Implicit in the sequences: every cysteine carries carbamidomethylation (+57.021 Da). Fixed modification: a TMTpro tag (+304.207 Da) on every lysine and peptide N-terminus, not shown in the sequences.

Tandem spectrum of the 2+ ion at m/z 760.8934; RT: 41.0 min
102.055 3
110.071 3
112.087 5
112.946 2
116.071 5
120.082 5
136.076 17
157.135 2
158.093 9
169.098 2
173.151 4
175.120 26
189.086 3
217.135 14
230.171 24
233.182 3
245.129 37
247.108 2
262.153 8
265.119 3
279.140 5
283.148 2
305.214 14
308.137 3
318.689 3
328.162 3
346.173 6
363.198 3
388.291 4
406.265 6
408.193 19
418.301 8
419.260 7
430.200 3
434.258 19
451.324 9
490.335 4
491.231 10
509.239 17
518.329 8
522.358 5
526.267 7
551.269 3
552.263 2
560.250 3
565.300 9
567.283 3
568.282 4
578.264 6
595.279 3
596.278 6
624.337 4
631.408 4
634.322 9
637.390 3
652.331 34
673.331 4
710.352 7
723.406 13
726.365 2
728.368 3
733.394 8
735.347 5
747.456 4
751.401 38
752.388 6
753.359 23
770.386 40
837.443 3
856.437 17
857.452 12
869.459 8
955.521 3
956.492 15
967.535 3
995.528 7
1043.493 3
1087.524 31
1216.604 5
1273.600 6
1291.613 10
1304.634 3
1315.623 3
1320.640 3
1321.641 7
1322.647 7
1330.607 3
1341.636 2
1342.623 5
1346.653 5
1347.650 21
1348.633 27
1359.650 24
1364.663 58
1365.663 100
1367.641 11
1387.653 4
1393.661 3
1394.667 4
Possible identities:
1) EMSVPFYTSR (0.99)
Modifications: only the fixed ones
Formula: C62[13C]7H106N14[15N]2O20S
Mass error: +3.7 ppm
Explained intensity: 48%
Cleavages seen: 9 of 9
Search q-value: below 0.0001
Organism: Mus musculus
Fragment assignments: 102.06: E immonium, 112.09: R-NH3 immonium, 120.08: F immonium, 136.08: Y immonium, 158.09: y1-NH3, 175.12: y1, 189.09: internal TS, 245.13: y2-NH3, 247.11: internal YT-H2O, 262.15: y2, 265.12: internal YT, 305.21: intact tag, 328.16: y5-H2O^2+, 346.17: y3-NH3, 363.20: y3, 406.27: a1, 408.19: internal PFY, 434.26: b1, 509.24: y4-NH3, 526.27: y4, 565.30: b2, 596.28: internal PFYTS, 624.34: a3, 634.32: b3-H2O, 652.33: b3, 673.33: y5, 723.41: a4, 733.39: b4-H2O, 751.40: b4, 752.39: p-NH3^2+, 753.36: y6-NH3, 770.39: y6, 869.46: y7, 956.49: y8, 967.54: a6, 995.53: b6, 1087.52: y9, 1346.65: b9

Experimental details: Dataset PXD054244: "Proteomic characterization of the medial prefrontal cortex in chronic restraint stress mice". Organism: Mus musculus. The protease used was trypsin. Instrument used: Orbitrap Fusion Lumos.